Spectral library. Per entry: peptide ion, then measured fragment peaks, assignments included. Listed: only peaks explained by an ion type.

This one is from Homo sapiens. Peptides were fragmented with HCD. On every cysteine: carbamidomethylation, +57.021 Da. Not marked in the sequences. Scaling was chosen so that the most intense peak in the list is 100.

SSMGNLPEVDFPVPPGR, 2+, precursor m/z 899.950
120.0812 5 immonium F
172.0717 2 int GN
175.1192 6 y1
227.1026 4 int PE
285.1555 2 int GNL
303.1126 4 int MGN
326.1711 2 int PEV
329.1934 5 y3
408.2337 2 y4-H2O
409.2206 7 y4-NH3
426.2464 65 y4
441.1991 7 int PEVD
459.1666 2 b5-H2O
460.1512 8 b5-NH3
477.1790 4 b5
562.2662 2 a6
572.2520 2 b6-H2O
573.2350 7 b6-NH3
588.2695 2 int PEVDF
590.2606 16 b6
605.3191 2 y11++
622.3702 17 y6
769.4363 34 y7
884.4684 11 y8
983.5322 6 y9
1112.5767 2 y10
1209.6298 100 y11
1322.7158 6 y12
1373.6519 2 b13
1493.7712 2 y14
Chance of being right: 99%

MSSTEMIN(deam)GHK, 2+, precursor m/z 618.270
110.0714 17 immonium H
129.1019 63 y1-H2O
130.0867 9 y1-NH3
147.1120 22 y1
191.0845 80 a2
219.0784 59 b2
266.1596 20 y2-H2O
288.0989 28 b3-H2O
341.1922 85 y3
389.1467 17 b4-H2O
406.1885 20 y7-H2O++
438.2090 20 y4-H2O
456.2177 30 y4
552.7545 18 y10++
569.3017 80 y5
700.3467 100 y6
829.3942 21 y7
930.4215 18 y8
1017.4821 22 y9
1086.4720 25 y10-H2O
1104.4838 32 y10
Chance of being right: 99%